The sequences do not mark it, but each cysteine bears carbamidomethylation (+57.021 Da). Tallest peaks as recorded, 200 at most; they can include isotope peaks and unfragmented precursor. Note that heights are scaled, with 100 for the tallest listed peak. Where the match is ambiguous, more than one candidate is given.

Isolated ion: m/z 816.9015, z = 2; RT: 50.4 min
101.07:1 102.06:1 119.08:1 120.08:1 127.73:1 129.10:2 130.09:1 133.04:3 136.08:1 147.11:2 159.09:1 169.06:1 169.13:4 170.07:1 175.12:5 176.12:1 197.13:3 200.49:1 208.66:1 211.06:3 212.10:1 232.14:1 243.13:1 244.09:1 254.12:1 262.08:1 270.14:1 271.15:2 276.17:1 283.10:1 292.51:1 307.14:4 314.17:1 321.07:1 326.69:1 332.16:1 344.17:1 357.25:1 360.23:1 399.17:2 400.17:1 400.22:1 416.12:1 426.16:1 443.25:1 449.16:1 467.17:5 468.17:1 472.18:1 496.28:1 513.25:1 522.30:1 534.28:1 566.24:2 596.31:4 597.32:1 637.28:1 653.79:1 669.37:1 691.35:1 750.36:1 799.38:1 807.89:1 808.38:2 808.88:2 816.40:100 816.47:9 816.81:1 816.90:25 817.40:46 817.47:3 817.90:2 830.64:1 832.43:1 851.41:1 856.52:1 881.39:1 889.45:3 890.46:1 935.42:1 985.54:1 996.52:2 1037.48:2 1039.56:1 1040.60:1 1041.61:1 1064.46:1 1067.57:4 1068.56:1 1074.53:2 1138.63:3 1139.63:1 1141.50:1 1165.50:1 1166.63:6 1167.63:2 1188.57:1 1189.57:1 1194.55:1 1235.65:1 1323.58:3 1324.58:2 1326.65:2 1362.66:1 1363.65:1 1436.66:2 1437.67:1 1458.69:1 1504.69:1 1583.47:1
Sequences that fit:
#1 PVLGTTEEDMTNLGR (0.99)
Formula: C67H113N19O26S | Mass error: +3.6 ppm | Intensity explained: 32% | From protein: Polyamine oxidase 1-like (LOC116306661, A0A6P8J550) | Residues: 189-203 | Observed mass: 1631.788 Da | Termini: one end was not made by the enzyme | Residues whose order the peaks leave open: P1-V2, G4-T5, E8-D9, M10-L13
Fragment annotation:
* 175.12 = y1
* 232.14 = y2
* 691.35 = y6
* 935.42 = y8
* 1064.46 = y9
* 1165.50 = y10
* 1323.58 = y12
* 1436.66 = y13
* 197.13 = b2
* 1458.69 = b14
* 169.13 = a2
* 807.89 = prec-H2O^2
* 808.38 = prec-NH3^2
* 816.90 = prec^2
* 102.06 = immonium E
* 176.12 = y1+i
* 808.88 = prec-NH3^2+i
* 817.40 = prec^2+i
* 817.90 = prec^2+2i
* 1324.58 = y12+i
* 1437.67 = y13+i

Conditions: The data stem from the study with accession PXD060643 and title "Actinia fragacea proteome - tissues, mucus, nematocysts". The sample originates from Actinia fragacea. The sample: material: nematocysts; extract: SDT buffer protein extract, trypsin digest. Digest: trypsin. The data come from Q Exactive HF.